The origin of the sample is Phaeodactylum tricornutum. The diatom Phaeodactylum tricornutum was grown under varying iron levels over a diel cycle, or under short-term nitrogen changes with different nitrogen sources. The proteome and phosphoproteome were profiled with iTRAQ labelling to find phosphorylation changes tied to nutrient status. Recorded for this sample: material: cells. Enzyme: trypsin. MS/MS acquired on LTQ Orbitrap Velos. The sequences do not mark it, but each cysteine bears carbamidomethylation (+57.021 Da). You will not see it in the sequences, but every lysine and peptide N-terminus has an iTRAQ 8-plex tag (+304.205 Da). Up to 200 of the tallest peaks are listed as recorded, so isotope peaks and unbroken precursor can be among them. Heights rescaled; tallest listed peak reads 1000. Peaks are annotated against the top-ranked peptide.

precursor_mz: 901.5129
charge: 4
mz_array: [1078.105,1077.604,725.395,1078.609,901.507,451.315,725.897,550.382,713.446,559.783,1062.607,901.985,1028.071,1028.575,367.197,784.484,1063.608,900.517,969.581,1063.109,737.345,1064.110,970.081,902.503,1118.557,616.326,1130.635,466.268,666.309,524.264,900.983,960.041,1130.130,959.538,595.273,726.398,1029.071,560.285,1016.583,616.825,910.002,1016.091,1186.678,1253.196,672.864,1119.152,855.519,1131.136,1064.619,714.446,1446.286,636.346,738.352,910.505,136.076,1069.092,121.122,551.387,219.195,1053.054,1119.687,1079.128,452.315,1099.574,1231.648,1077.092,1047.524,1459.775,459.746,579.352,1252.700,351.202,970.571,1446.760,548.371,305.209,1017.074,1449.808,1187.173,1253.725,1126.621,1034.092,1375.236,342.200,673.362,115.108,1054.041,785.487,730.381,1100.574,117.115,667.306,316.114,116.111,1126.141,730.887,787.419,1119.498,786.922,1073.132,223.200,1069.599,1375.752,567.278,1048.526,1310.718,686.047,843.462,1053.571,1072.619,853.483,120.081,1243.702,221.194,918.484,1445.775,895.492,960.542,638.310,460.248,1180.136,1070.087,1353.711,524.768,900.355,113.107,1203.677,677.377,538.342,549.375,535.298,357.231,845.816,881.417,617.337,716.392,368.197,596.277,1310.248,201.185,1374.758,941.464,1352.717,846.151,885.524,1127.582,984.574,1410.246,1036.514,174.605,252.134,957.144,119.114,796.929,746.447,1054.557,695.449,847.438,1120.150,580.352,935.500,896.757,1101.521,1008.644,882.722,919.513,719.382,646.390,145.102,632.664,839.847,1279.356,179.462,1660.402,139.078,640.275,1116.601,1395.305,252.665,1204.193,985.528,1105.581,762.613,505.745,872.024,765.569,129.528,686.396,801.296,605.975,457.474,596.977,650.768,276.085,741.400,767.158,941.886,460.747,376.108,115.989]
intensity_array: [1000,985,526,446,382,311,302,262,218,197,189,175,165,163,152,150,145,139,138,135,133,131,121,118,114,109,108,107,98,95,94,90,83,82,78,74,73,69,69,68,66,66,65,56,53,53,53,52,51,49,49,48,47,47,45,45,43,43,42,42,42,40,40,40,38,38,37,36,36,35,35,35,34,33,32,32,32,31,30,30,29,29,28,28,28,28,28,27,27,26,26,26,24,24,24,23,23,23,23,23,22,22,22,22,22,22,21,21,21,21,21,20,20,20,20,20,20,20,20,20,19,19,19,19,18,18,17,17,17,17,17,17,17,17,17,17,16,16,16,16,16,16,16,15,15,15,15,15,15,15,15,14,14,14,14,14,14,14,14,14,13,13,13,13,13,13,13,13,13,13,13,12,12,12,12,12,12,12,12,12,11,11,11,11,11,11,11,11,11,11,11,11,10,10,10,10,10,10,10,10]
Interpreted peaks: y(1) +K 451.315, y(2) +V 550.382, y(3) +Y 713.446, y(3)(2+) 357.231, y(4) +A 784.484, y(5) +A 855.519, y(6) +E 984.574, y(7) +D 1099.574, y(10) +PGV 1352.717, y(11) +P 1449.808, y(11)(2+) 725.395, y(14)(2+) +NRV 910.002, y(15)(2+) +V 959.538, y(16)(2+) +L 1016.091, y(17)(2+) +L 1072.619, y(18)(2+) +D 1130.130, y(19)(2+) +L 1186.678, y(23)(3+) 919.513, b(2) +TE 535.298, b(3) +T 636.346, b(5) +PN 847.438, b(6) +A 918.484, b(7) +E 1047.524, b(8) +A 1118.557, b(9) +L 1231.648, b(11) +LD 1459.775, b(16)(2+) 1028.071, b(17)(2+) +V 1077.604, b(18)(2+) +P 1126.141, b(21)(2+) +PGV 1252.700, b(23)(2+) +DE 1374.758, b(24)(2+) +A 1410.246, b(25)(2+) +A 1445.775, y(11)-18(2+) 716.392, b(8)-17 1101.521, b(17)-17(2+) 1069.092, b(21)-18(2+) 1243.702, internal PPG 252.134, internal DEA 316.114, internal LLD 342.200, internal VPPG 351.202, internal PPGVDE 595.273, Y immonium 136.076, tag ion 305.209, reporter 113.107, reporter 115.108, reporter 116.111, reporter 117.115, reporter 119.114, reporter 121.122, y(1) isotope 452.315, y(2) isotope 551.387, internal PPGVDE isotope 596.277, y(3) isotope 714.446, y(11)(2+) isotope 725.897, y(11)(2+) 2nd isotope 726.398, y(4) isotope 785.487, y(14)(2+) isotope 910.505, y(15)(2+) isotope 960.041, y(15)(2+) 2nd isotope 960.542, b(16)(2+) isotope 1028.575, b(16)(2+) 2nd isotope 1029.071, b(7) isotope 1048.526, b(17)-17(2+) isotope 1069.599, b(17)(2+) isotope 1078.105, b(17)(2+) 2nd isotope 1078.609, y(7) isotope 1100.574, y(18)(2+) isotope 1130.635, y(18)(2+) 2nd isotope 1131.136, y(19)(2+) isotope 1187.173, b(21)(2+) isotope 1253.196, y(10) isotope 1353.711, b(25)(2+) isotope 1446.286
Shortlist:
1) TETPNAEALLDLLVNRVPPGVDEAAYVK | 90%
Monoisotopic mass: 3601.9817 Da | Matched intensity: 58% | Bond coverage: 22 of 27 | Protein: Aconitate hydratase B (PHATRDRAFT_26290, B7FUR4) | Protein positions: 141-168 | Species: Phaeodactylum tricornutum | Residues whose order the peaks leave open: T1-E2, P4-N5, N15-R16, P19-V21